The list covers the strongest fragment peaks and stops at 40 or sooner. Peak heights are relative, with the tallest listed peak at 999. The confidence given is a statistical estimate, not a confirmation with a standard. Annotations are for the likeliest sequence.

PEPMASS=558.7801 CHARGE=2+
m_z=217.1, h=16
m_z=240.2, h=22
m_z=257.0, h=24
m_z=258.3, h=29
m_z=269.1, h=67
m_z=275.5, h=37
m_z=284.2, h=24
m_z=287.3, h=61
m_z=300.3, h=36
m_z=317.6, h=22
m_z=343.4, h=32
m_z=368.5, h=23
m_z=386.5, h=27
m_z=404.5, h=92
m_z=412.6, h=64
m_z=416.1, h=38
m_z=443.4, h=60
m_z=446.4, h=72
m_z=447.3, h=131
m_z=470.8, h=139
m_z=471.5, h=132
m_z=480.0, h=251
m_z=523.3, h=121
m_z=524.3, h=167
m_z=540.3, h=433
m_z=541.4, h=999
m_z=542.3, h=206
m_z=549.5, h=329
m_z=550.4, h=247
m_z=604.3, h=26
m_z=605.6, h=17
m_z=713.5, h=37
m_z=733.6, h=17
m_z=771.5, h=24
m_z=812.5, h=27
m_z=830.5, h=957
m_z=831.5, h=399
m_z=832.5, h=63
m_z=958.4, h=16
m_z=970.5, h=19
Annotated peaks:
258.3 → y2-NH3+
269.1 → b3-H2O+
275.5 → y2+
287.3 → b3+
386.5 → y3-H2O+
404.5 → y3+
416.1 → y7++
470.8 → y8-H2O++
480.0 → y8++
523.3 → y9++
549.5 → parent-H2O++
604.3 → y5+
713.5 → b7+
812.5 → y7-H2O+
830.5 → y7+
831.5 → y7+ M+1
970.5 → b9+
Best candidate: ASQPETVEQK (99%)
Formula: C46H77N13O19 | Calculated mass: 1115.5459 Da | Precursor error: -0.2 ppm | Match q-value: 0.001 | Source protein: Slr0962 protein (slr0962, P72852) | Protein positions: 264-273

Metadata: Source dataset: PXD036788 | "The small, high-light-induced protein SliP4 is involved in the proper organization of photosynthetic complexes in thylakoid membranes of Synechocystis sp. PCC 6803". This sample is of Synechocystis sp. PCC 6803 origin. Proteins were proteolysed with trypsin. Tandem mass spectra were obtained on LTQ Orbitrap Velos. Fragment masses are of low resolution, good to about 0.5 m/z.